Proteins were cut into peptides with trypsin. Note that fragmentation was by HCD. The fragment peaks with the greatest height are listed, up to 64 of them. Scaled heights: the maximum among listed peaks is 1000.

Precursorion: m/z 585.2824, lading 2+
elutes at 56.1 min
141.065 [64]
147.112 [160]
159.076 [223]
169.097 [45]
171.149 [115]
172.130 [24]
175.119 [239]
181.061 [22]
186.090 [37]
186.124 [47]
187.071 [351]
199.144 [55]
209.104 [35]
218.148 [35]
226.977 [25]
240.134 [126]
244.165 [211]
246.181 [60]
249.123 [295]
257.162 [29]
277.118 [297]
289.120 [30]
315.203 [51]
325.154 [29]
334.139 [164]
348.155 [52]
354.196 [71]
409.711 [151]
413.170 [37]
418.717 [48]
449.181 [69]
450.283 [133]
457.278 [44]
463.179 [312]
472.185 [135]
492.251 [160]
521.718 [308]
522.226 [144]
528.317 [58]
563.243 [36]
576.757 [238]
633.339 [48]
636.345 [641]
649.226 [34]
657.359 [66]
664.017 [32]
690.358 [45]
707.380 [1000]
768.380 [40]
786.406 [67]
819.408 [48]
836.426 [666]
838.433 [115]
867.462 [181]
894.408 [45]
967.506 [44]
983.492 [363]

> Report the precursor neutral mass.
Multiplying (m/z − 1.00728) by 2 gives a neutral mass of 1168.550 Da.

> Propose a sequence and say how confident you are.
GEFEAGEFKR (99%)

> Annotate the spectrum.
175.119 (y(1)), 450.283 (y(3)), 636.345 (y(5)), 707.380 (y(6)), 354.196 (y(6)^2), 836.426 (y(7)), 418.717 (y(7)^2), 983.492 (y(8)), 492.251 (y(8)^2), 187.071 (b(2)), 334.139 (b(3)), 463.179 (b(4)), 690.358 (y(6)-17), 409.711 (y(7)-18^2), 159.076 (a(2)), 249.123 (int. EF-28), 277.118 (int. EF), 348.155 (int. FEA)

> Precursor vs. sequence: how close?
The deviation from the calculated m/z of 585.2829 is -0.9 ppm.

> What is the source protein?
Chemotaxis protein (B9G79_05090, A0A1Z3N6B9, Bdellovibrio bacteriovorus), residues 211 to 220.

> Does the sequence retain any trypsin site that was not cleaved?
1 in total, after K9.